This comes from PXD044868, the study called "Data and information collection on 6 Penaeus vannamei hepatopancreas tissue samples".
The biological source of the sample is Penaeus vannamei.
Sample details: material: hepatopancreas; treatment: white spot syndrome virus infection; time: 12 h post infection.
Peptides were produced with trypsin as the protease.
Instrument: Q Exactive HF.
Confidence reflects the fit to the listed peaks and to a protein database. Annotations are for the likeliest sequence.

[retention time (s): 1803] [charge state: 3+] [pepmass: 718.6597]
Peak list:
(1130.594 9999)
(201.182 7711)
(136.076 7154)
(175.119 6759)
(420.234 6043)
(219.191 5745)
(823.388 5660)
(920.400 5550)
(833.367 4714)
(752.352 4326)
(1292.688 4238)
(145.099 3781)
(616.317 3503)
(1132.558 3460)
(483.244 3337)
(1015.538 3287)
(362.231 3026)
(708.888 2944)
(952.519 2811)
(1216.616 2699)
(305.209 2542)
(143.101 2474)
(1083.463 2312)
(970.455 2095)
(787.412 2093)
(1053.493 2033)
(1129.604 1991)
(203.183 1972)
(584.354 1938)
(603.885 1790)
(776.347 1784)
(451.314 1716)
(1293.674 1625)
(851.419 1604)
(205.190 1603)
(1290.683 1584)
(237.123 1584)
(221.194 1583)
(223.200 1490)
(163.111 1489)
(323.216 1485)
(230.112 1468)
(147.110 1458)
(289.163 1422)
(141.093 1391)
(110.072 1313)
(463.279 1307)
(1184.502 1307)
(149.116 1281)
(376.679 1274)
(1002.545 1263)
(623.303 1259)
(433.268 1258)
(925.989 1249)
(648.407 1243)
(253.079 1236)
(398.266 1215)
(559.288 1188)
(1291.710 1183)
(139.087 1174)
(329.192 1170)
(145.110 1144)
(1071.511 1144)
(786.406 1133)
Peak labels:
* 175.119 = y1
* 289.163 = y2
* 559.288 = y5
* 616.317 = y6
* 776.347 = y7
* 833.367 = y8
* 920.400 = y9
* 1083.463 = y10
* 1184.502 = y11
* 362.231 = b1
* 463.279 = b2
* 623.303 = b3
* 752.352 = b4
* 823.388 = b5
* 970.455 = b6
* 1071.511 = b7
* 1053.493 = b7-H2O
* 136.076 = imm Y
ID: (itraq8)-GTC(cam)EAFTYSGC(cam)GGNVNR
Chance of being right: 99%
Chemical formula: C81[13C]7H136N27[15N]O31S2
Calculated monoisotopic mass: 2152.9573 Da
Precursor mass error: -0.0 ppm
Protein: Neurexin-4 (C7M84_022468, A0A423U6L7)
Residues: 128-144
Species: Penaeus vannamei
Neutral mass: 2152.957 Da
Stretches of unproven order: G13-V15